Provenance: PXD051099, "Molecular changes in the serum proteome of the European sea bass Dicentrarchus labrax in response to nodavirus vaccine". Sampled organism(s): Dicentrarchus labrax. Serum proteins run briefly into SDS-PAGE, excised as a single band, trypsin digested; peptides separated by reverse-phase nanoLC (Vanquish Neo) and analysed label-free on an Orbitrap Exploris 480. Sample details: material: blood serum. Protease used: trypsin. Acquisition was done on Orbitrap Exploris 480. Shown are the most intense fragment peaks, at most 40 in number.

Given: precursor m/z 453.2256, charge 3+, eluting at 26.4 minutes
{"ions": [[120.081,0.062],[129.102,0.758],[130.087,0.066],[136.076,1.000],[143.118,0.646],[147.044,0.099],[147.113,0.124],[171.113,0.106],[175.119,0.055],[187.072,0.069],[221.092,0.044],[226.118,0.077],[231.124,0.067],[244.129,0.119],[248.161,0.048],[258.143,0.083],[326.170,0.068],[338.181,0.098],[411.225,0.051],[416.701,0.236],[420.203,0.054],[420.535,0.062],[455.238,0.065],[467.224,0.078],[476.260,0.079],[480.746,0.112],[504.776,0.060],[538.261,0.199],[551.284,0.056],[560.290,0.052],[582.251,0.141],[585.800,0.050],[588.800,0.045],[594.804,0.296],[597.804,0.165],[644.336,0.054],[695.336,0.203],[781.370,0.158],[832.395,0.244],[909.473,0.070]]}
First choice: YGEVKTEFEQK (confident, 99%)
PTMs: none
Theoretical neutral mass: 1356.6561 Da
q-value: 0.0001
Observed mass: 1356.655 Da
Order not shown by the fragments: T6-E7, F8-Q10
Annotated peaks: 136.08 is imm(Y), 129.10 is y1-H2O+, 597.80 is y10++, 781.37 is y6+, 147.11 is y1+, 258.14 is y2-NH3+, 909.47 is y7+, 130.09 is y1-NH3+, 455.24 is y7++, 120.08 is imm(F), 504.78 is y8++, 551.28 is y4+, 560.29 is y9-H2O++, 588.80 is y10-H2O++, 221.09 is b2+
Probably mixed in: AVIDKHIDEYR/3 at m/z 453.57, with 171.11 is b2+, 175.12 is y1+, 338.18 is y2+, 467.22 is y3+, 582.25 is y4+, 695.34 is y5+, 832.40 is y6+